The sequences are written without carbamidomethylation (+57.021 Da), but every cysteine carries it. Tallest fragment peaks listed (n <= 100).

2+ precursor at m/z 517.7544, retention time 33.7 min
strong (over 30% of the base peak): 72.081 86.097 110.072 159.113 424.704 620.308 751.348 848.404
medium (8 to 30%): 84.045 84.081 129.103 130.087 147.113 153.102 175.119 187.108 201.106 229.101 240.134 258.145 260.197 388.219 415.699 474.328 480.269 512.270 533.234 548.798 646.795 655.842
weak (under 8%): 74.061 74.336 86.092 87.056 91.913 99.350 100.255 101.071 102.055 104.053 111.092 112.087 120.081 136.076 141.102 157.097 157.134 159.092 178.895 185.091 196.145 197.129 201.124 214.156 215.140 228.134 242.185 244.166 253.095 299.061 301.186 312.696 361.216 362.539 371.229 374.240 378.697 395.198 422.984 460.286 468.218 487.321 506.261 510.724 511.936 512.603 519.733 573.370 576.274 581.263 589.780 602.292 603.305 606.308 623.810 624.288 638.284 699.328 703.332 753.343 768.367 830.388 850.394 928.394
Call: VSPMTMSGPK
Match probability: 0.99
PTMs: none
Precursor mass error: +0.6 ppm
Cleavages seen: 8 of 9
Protein match: AT-rich interactive domain-containing protein 5B (ARID5B, Q14865)
Organism: Homo sapiens
Peaks accounted for:
mz,ion
147.113,y1+
244.166,y2+
301.186,y3+
388.219,y4+
620.308,y6+
751.348,y7+
848.404,y8+
424.704,y8++
468.218,y9++
187.108,b2+
129.103,y1-H2O+
130.087,y1-NH3+
602.292,y6-H2O+
830.388,y8-H2O+
415.699,y8-H2O++
159.113,a2+
157.097,internal-SP-CO
185.091,internal-SP
201.106,internal-PM-CO
229.101,internal-PM
72.081,V immonium
74.061,T immonium
84.081,K-NH3 immonium
104.053,M immonium

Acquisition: Derived from Homo sapiens. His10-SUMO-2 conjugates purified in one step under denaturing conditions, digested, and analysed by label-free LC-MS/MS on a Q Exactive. Experimental condition: strain: U2OS; treatment: hydroxyurea; time: 24 h; extract: His10-SUMO-2 conjugate purification (denaturing). Proteolytic enzyme: trypsin. The fragments were produced by HCD.